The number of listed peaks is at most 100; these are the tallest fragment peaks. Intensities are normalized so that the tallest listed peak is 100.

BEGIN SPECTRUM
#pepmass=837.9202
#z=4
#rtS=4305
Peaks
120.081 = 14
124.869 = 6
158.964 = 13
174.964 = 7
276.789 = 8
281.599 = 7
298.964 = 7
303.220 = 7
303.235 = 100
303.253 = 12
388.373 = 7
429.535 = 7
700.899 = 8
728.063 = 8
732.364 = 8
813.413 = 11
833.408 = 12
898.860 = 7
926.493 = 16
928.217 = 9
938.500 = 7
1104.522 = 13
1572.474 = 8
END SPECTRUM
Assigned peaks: 120.081 (b2-H2O++) | 732.364 (y6+) | 813.413 (b8+) | 833.408 (y7+) | 926.493 (b9+) | 1104.522 (y10+)
Proposed peptide: KQVGEAEAIFGTVTTQEVADAVEAATNQSLDR (prob. 60%)

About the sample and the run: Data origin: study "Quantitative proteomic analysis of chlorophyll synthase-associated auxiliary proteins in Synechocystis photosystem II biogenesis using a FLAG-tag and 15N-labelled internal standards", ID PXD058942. Material from Synechocystis sp. PCC 6803 was analysed. Sample details: strain: FLAG-ChlG/ΔchlG/ΔhliC; genotype: FLAG-tagged ChlG, chlG deletion, hliC knockout; material: thylakoid membranes; treatment: high light (300 µmol photons m-2 s-1); time: 2 h high light; medium: BG11; extract: anti-FLAG pulldown of FLAG-ChlG complexes. Digestion enzyme: trypsin. Tandem mass spectra were obtained on Q Exactive HF.